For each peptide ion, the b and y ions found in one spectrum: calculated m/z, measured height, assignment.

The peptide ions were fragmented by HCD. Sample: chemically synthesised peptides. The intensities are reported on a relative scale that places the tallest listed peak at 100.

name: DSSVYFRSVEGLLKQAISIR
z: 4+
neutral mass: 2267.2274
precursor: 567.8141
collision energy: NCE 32
175.119: 7 [y1+]; 203.066: 20 [b2+]; 244.663: 1 [y4++]
288.203: 1 [y2+]; 290.098: 4 [b3+]; 344.211: 2 [y6++]
375.235: 11 [y3+]; 389.167: 1 [b4+]; 408.259: 15 [y7++]
464.801: 6 [y8++]; 488.319: 11 [y4+]; 521.343: 1 [y9++]
523.986: 2 [y14+++]; 549.853: 13 [y10++]; 559.356: 24 [y5+]
573.009: 22 [y15+++]; 614.375: 10 [y11++]; 627.363: 100 [y16+++]
660.386: 42 [y17+++]; 663.909: 1 [y12++]; 687.415: 45 [y6+]
689.397: 83 [y18+++]; 707.425: 3 [y13++]; 718.407: 8 [y19+++]
815.510: 15 [y7+]; 859.010: 1 [y15++]; 928.594: 4 [y8+]
940.541: 4 [y16++]
END

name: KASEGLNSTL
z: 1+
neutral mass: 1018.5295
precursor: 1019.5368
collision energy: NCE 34
132.102: 1 [y1+]; 200.139: 13 [b2+]; 233.150: 9 [y2+]
287.171: 14 [b3+]; 320.182: 4 [y3+]; 416.214: 46 [b4+]
434.225: 9 [y4+]; 473.235: 26 [b5+]; 547.309: 2 [y5+]
586.320: 100 [b6+]; 604.330: 5 [y6+]; 700.362: 53 [b7+]
733.373: 6 [y7+]; 787.394: 34 [b8+]; 820.405: 9 [y8+]
888.442: 27 [b9+]; 891.442: 3 [y9+]
END

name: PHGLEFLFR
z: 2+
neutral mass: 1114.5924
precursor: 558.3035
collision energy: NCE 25
175.119: 6 [y1+]; 235.119: 63 [b2+]; 292.140: 4 [b3+]
322.187: 3 [y2+]; 405.224: 4 [b4+]; 435.271: 2 [y3+]
441.248: 1 [y7++]; 509.777: 100 [y8++]; 534.267: 5 [b5+]
582.340: 7 [y4+]; 711.382: 9 [y5+]; 794.420: 4 [b7+]
824.466: 8 [y6+]; 881.488: 72 [y7+]; 941.488: 2 [b8+]
1018.547: 4 [y8+]
END

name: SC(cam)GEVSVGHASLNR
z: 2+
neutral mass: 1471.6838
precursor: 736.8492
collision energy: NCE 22
175.119: 5 [y1+]; 248.070: 24 [b2+]; 402.246: 5 [y3+]
434.134: 28 [b4+]; 470.752: 4 [y9++]; 489.278: 20 [y4+]
520.286: 7 [y10++]; 533.202: 21 [b5+]; 560.315: 24 [y5+]
613.318: 49 [y12++]; 620.234: 5 [b6+]; 693.333: 13 [y13++]
697.374: 21 [y6+]; 719.303: 21 [b7+]; 754.395: 100 [y7+]
853.464: 20 [y8+]; 913.383: 16 [b9+]; 940.496: 83 [y9+]
984.420: 20 [b10+]; 1039.564: 37 [y10+]; 1071.452: 6 [b11+]
1225.628: 22 [y12+]; 1298.579: 4 [b13+]
END

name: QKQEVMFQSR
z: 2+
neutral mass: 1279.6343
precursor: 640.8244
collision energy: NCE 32
175.119: 10 [y1+]; 257.161: 7 [b2+]; 262.151: 11 [y2+]
385.219: 10 [b3+]; 390.210: 14 [y3+]; 537.278: 35 [y4+]
576.795: 15 [y9++]; 668.318: 71 [y5+]; 767.387: 47 [y6+]
896.429: 65 [y7+]; 1024.488: 100 [y8+]
END

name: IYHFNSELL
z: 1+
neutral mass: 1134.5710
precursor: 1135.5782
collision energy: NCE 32
414.214: 100 [b3+]; 561.282: 24 [b4+]; 675.325: 21 [b5+]
762.357: 11 [b6+]; 859.431: 22 [y7+]; 891.400: 35 [b7+]
1004.484: 20 [b8+]; 1022.494: 6 [y8+]
END

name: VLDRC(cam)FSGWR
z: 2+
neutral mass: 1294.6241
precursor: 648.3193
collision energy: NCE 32
175.119: 46 [y1+]; 213.160: 13 [b2+]; 328.187: 3 [b3+]
361.198: 3 [y2+]; 418.220: 10 [y3+]; 484.288: 9 [b4+]
484.730: 100 [y7++]; 505.252: 11 [y4+]; 542.243: 7 [y8++]
561.263: 2 [b9++]; 598.785: 6 [y9++]; 644.318: 5 [b5+]
652.320: 15 [y5+]; 791.387: 8 [b6+]; 812.351: 30 [y6+]
878.419: 12 [b7+]; 935.440: 27 [b8+]; 1121.520: 24 [b9+]
END

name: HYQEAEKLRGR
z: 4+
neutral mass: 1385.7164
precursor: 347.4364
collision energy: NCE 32
175.119: 100 [y1+]; 232.140: 27 [y2+]; 251.166: 58 [y4++]
301.130: 80 [b2+]; 315.214: 54 [y5++]; 379.735: 79 [y6++]
415.254: 54 [y7++]; 479.775: 16 [y8++]; 558.231: 15 [b4+]
END

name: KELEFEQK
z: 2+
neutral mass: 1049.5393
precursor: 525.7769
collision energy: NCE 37
147.113: 38 [y1+]; 258.145: 100 [b2+]; 275.171: 51 [y2+]
371.229: 14 [b3+]; 404.214: 17 [y3+]; 500.271: 16 [b4+]
551.282: 53 [y4+]; 647.340: 15 [b5+]; 680.325: 31 [y5+]
776.383: 31 [b6+]; 793.409: 84 [y6+]; 904.441: 23 [b7+]
922.452: 57 [y7+]
END

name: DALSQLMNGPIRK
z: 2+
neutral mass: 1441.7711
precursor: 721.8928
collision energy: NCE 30
147.113: 24 [y1+]; 187.071: 52 [b2+]; 300.155: 58 [b3+]
303.214: 14 [y2+]; 387.187: 18 [b4+]; 513.351: 11 [y4+]
515.246: 16 [b5+]; 528.803: 16 [y9++]; 570.372: 40 [y5+]
572.319: 62 [y10++]; 628.330: 26 [b6+]; 628.861: 37 [y11++]
664.379: 28 [y12++]; 684.415: 65 [y6+]; 815.456: 100 [y7+]
928.540: 77 [y8+]; 1056.598: 39 [y9+]; 1143.630: 81 [y10+]
1256.714: 4 [y11+]; 1296.673: 4 [b12+]
END

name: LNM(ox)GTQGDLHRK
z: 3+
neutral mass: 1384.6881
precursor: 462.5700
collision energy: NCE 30
147.113: 5 [y1+]; 220.640: 9 [y3++]; 228.134: 31 [b2+]
277.182: 41 [y4++]; 303.214: 14 [y2+]; 334.696: 1 [y5++]
363.206: 10 [y6++]; 375.170: 7 [b3+]; 427.236: 9 [y7++]
440.273: 28 [y3+]; 477.759: 19 [y8++]; 506.270: 86 [y9++]
533.239: 1 [b5+]; 553.357: 26 [y4+]; 579.788: 100 [y10++]
620.299: 6 [b11++]; 636.809: 97 [y11++]; 668.384: 10 [y5+]
725.405: 37 [y6+]; 853.464: 17 [y7+]; 954.512: 4 [y8+]
1011.533: 15 [y9+]
END

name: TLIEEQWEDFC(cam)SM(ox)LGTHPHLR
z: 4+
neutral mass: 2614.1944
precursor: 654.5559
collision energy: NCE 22
175.119: 3 [y1+]; 215.139: 25 [b2+]; 328.223: 4 [b3+]
409.225: 4 [y7++]; 442.213: 10 [y11+++]; 457.266: 5 [b4+]
491.236: 17 [y12+++]; 529.578: 10 [y13+++]; 539.285: 9 [y9++]
572.592: 12 [y14+++]; 582.801: 47 [y10++]; 634.619: 19 [y15+++]
662.816: 74 [y11++]; 677.305: 5 [y16+++]; 714.367: 19 [b6+]
736.350: 39 [y12++]; 763.333: 10 [y18+++]; 793.864: 100 [y13++]
801.028: 51 [y19+++]; 858.385: 40 [y14++]; 900.446: 19 [b7+]
951.425: 16 [y15++]; 1029.489: 4 [b8+]; 1079.975: 4 [y17++]
1144.497: 13 [y18++]; 1144.516: 13 [b9+]
END

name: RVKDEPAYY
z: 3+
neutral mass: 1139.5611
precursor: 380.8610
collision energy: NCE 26
182.081: 100 [y1+]; 256.177: 3 [b2+]; 314.674: 3 [b5++]
345.145: 6 [y2+]; 363.201: 7 [b6++]; 384.272: 2 [b3+]
398.719: 73 [b7++]; 480.251: 51 [b8++]; 499.299: 9 [b4+]
628.341: 20 [b5+]; 725.394: 2 [b6+]; 796.431: 18 [b7+]
END